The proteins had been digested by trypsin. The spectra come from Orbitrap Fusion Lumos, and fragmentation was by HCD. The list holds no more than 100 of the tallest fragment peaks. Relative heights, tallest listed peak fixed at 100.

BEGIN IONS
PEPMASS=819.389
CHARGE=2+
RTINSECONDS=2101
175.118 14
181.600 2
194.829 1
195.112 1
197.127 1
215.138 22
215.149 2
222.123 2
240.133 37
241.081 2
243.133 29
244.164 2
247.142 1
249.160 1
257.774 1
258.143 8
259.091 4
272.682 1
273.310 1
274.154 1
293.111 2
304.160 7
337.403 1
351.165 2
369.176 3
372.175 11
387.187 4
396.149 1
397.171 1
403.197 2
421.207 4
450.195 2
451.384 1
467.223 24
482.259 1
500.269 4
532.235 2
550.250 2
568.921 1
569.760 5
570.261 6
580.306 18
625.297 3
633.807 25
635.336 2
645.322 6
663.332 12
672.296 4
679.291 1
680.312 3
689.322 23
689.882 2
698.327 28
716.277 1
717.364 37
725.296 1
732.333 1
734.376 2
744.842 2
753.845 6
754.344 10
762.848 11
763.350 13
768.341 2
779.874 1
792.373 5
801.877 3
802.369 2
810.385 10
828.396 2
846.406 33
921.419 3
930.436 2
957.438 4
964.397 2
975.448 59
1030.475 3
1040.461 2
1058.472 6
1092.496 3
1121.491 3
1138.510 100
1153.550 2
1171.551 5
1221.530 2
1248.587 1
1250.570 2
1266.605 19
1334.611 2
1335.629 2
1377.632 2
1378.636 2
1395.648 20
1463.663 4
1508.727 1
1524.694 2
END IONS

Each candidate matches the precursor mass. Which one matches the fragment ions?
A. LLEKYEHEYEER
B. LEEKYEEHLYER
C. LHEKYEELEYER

B; LEEKYEEHLYER.

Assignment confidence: confident, 99%
Ions assigned: [(175.118, "y(1)"), (304.160, "y(2)"), (467.223, "y(3)"), (580.306, "y(4)"), (717.364, "y(5)"), (846.406, "y(6)"), (975.448, "y(7)"), (1138.510, "y(8)"), (569.760, "y(8)²⁺"), (1266.605, "y(9)"), (633.807, "y(9)²⁺"), (1395.648, "y(10)"), (698.327, "y(10)²⁺"), (1524.694, "y(11)"), (762.848, "y(11)²⁺"), (243.133, "b(2)"), (372.175, "b(3)"), (500.269, "b(4)"), (663.332, "b(5)"), (792.373, "b(6)"), (921.419, "b(7)"), (1058.472, "b(8)"), (1171.551, "b(9)"), (1334.611, "b(10)"), (1463.663, "b(11)"), (732.333, "b(11)²⁺"), (450.195, "y(3)-NH3"), (828.396, "y(6)-H2O"), (957.438, "y(7)-H2O"), (1121.491, "y(8)-NH3"), (1248.587, "y(9)-H2O"), (625.297, "y(9)-NH3²⁺"), (1377.632, "y(10)-H2O"), (689.322, "y(10)-H2O²⁺"), (753.845, "y(11)-H2O²⁺"), (482.259, "b(4)-H2O"), (645.322, "b(5)-H2O"), (1040.461, "b(8)-H2O"), (1153.550, "b(9)-H2O"), (215.138, "a(2)"), (635.336, "a(5)"), (1030.475, "a(8)"), (810.385, "precursor-H2O²⁺"), (240.133, "EK-H2O internal"), (241.081, "EE-H2O internal"), (258.143, "EK internal"), (259.091, "EE internal"), (293.111, "YE internal"), (369.176, "EEK-H2O internal"), (387.187, "EEK internal"), (396.149, "EEH internal"), (403.197, "EKY-H2O internal"), (421.207, "EKY internal"), (550.250, "EEKY internal"), (570.261, "y(8)²⁺ M+1"), (754.344, "y(11)-H2O²⁺ M+1"), (763.350, "y(11)²⁺ M+1"), (1378.636, "y(10)-H2O M+1")]